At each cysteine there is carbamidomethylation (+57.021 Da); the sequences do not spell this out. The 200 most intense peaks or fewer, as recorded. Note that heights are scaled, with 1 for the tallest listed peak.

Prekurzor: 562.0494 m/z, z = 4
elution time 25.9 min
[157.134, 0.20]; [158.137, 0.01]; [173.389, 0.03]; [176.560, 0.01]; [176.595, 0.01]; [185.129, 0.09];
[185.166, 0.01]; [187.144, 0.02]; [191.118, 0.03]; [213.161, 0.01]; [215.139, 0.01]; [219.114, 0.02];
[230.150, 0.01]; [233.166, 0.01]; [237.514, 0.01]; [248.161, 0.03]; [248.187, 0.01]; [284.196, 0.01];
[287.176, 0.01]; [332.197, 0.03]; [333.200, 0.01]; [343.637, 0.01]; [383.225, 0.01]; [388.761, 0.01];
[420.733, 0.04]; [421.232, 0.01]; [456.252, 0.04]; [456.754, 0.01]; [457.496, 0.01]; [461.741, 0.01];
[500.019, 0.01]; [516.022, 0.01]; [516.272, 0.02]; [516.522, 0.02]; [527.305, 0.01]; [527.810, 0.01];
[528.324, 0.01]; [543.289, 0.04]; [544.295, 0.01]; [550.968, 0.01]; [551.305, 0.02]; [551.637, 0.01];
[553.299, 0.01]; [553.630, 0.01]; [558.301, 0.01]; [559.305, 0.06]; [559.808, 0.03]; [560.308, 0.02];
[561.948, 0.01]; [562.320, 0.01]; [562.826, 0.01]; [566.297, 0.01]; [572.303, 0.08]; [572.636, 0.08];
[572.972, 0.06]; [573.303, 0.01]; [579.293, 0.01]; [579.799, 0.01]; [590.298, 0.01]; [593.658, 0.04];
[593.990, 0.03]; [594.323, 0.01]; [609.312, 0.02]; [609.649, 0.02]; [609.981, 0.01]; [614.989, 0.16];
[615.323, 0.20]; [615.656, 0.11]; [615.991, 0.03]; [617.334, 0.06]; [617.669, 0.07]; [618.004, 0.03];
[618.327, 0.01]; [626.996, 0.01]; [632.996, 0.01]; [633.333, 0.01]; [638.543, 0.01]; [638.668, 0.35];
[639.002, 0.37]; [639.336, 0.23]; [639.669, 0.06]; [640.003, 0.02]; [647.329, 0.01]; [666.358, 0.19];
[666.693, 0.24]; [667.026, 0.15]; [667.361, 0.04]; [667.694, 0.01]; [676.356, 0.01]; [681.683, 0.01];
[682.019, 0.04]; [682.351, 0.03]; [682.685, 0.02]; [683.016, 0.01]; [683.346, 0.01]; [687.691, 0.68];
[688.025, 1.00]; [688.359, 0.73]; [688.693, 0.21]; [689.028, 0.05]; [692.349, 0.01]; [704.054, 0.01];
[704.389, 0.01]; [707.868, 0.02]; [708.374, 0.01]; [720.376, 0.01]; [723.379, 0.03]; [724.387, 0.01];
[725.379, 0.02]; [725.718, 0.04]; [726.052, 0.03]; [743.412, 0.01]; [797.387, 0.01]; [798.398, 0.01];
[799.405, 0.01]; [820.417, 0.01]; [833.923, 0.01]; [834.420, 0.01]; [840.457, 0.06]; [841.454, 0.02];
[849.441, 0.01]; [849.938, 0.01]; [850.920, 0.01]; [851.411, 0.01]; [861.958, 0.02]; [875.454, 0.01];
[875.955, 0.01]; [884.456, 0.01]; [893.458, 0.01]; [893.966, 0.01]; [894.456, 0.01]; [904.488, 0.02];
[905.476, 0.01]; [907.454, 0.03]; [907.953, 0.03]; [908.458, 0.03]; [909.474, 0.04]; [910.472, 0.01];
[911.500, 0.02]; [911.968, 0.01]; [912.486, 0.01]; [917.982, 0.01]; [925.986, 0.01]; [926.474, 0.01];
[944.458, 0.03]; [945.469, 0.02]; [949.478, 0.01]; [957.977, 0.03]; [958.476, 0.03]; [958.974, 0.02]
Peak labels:
248.161 → y2 +TK
904.488 → y8
559.305 → y10^2 +GR
707.868 → y13^2 +PAE
553.299 → y15^3 +SR
572.303 → y16^3 +G
614.989 → y17^3 +Q
638.668 → y18^3 +A
687.691 → y19^3 +F
516.022 → y19^4
725.379 → y20^3 +L
544.295 → y20^4
185.129 → b2 +AL
332.197 → b3 +F
230.150 → y2-H2O
527.305 → y10-CH4SO^2
849.441 → y16-NH3^2
157.134 → a2
187.144 → int. IT-CO
191.118 → int. FA-CO
215.139 → int. IT
219.114 → int. FA
158.137 → a2 M+1
333.200 → b3 M+1
516.272 → y19^4 M+1
516.522 → y19^4 M+2
527.810 → y10-CH4SO^2 M+1
553.630 → y15^3 M+1
559.808 → y10^2 M+1
560.308 → y10^2 M+2
572.636 → y16^3 M+1
572.972 → y16^3 M+2
573.303 → y16^3 M+3
615.323 → y17^3 M+1
615.656 → y17^3 M+2
615.991 → y17^3 M+3
639.002 → y18^3 M+1
639.336 → y18^3 M+2
639.669 → y18^3 M+3
688.025 → y19^3 M+1
688.359 → y19^3 M+2
688.693 → y19^3 M+3
708.374 → y13^2 M+1
725.718 → y20^3 M+1
726.052 → y20^3 M+2
849.938 → y16-NH3^2 M+1
Putative peptide: ALFAQGSRPAEGRPELM(+15.99)GITK (confident, 99%)
PTMs: oxidation on M17 | Precursor error: +0.0 ppm | Share of listed intensity explained: 70% | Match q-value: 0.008 | Organism: Ferrimicrobium acidiphilum

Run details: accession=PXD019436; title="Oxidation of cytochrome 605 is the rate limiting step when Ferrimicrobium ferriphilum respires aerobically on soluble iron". Sampled organism(s): Ferrimicrobium acidiphilum DSM 19497. Recorded for this sample: run type: fraction series; strain: DSM 19497; material: cells; fraction: basic reverse phase fraction 10. Peptides were generated by digestion with trypsin. Setup: Orbitrap Fusion, HCD.